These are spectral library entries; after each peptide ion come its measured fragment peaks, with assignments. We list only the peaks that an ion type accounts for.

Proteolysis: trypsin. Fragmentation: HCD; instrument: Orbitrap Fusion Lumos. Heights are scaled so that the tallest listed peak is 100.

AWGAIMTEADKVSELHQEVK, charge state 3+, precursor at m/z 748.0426
1612.812; I=5 "y14"
1382.721; I=9 "y12"
1311.692; I=9 "y11"
1196.658; I=11 "y10"
1068.563; I=10 "y9"
993.000; I=100 "y18++"
984.495; I=12 "y18-NH3++"
983.999; I=8 "y18-H2O++"
969.496; I=21 "y8"
964.490; I=15 "y17++"
928.971; I=34 "y16++"
882.465; I=7 "y7"
872.430; I=41 "y15++"
870.415; I=9 "b16++"
863.427; I=5 "y15-H2O++"
806.908; I=29 "y14++"
753.425; I=8 "y6"
640.340; I=13 "y5"
503.281; I=10 "y4"
386.182; I=18 "b4"
315.144; I=38 "b3"
258.123; I=39 "b2"
246.180; I=7 "y2"
242.149; I=9 "internal GAI"
230.128; I=46 "a2"
159.091; I=13 "immonium W"
P(correct): 99%

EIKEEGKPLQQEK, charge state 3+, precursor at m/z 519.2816
796.418; I=11 "b7-H2O"
742.408; I=50 "y6"
668.325; I=5 "b6-H2O"
657.355; I=20 "y11++"
645.356; I=9 "y5"
611.303; I=6 "b5-H2O"
593.307; I=10 "y10++"
584.303; I=6 "y10-H2O++"
532.272; I=7 "y4"
528.788; I=4 "y9++"
513.278; I=100 "p-H2O+++"
482.260; I=6 "b4-H2O"
476.267; I=4 "y12+++"
438.573; I=10 "y11+++"
371.708; I=40 "y6++"
215.139; I=17 "a2"
186.123; I=9 "internal GK"
147.113; I=5 "y1"
P(correct): 99%